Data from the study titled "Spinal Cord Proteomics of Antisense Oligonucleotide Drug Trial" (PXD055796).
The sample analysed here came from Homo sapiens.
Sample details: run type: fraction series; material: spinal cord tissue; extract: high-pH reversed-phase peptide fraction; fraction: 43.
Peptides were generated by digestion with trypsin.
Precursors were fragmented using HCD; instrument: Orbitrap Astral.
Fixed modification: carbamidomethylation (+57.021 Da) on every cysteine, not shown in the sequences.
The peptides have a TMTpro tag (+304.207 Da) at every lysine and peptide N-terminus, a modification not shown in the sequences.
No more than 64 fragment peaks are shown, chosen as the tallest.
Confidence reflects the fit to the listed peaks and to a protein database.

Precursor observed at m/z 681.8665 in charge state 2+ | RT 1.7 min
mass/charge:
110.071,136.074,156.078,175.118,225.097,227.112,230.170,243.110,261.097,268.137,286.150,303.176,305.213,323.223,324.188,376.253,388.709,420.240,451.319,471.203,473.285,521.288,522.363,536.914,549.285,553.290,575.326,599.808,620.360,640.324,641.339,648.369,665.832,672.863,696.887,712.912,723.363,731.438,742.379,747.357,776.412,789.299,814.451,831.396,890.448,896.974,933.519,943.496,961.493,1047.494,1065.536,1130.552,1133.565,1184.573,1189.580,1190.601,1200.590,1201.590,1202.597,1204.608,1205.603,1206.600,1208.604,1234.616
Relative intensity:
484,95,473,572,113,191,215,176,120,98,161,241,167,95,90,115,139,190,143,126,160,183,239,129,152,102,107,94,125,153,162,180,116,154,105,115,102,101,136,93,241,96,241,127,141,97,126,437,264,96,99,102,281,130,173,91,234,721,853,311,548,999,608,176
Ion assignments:
175.118 y1
303.176 y2
473.285 y4
814.451 y7
943.496 y8
420.240 b1
549.285 b2
776.412 b4
890.448 b5
961.493 b6
286.150 y2-NH3
521.288 a2
620.360 a3
672.863 precursor-H2O^2
305.213 cleaved tag
First choice: DEVQNAVQR
Match probability: 99%
Modifications: only the fixed ones
Chemical formula: C50[13C]7H96N16[15N]2O20
Matched intensity: 25%
Backbone bonds with an ion: 7 of 8